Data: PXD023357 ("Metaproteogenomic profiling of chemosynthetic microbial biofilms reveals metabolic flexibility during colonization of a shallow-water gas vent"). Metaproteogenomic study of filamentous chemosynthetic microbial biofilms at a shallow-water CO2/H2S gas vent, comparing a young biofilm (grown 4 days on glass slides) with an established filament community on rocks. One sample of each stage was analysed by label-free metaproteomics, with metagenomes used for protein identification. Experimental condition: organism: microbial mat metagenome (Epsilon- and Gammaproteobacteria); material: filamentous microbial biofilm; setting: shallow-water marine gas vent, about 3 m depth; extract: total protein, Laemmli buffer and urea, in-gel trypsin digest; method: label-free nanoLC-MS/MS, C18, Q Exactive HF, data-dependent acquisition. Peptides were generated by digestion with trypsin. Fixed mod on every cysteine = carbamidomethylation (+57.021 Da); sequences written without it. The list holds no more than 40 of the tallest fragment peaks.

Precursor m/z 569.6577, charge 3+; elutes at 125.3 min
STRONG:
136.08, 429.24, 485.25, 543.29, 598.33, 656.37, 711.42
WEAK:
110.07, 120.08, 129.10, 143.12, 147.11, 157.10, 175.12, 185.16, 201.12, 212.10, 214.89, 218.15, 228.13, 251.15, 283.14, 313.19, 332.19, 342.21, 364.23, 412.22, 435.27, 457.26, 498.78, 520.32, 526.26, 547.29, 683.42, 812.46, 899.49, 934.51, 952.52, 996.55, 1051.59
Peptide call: YALHLIPSGVLNPNAK
Confidence: 0.99
Elemental formula: C79H127N21O21
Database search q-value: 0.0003
Order taken from the database: Y1-H4
Fragment assignments: 110.07 imm(H); 129.10 y1-H2O; 136.08 imm(Y); 147.11 y1; 157.10 internal GV; 201.12 y2-NH3; 212.10 internal NP; 218.15 y2; 228.13 internal LN; 251.15 internal LH; 283.14 internal PNA; 332.19 y3; 364.23 internal LHL; 412.22 y4-NH3; 429.24 y4; 435.27 internal ALHL; 457.26 a4; 485.25 b4; 498.78 y10^2; 526.26 y5-NH3; 543.29 y5; 598.33 b5; 656.37 y6; 683.42 a6; 711.42 b6; 812.46 y8; 899.49 y9; 934.51 b9-H2O; 952.52 b9; 996.55 y10; 1051.59 b10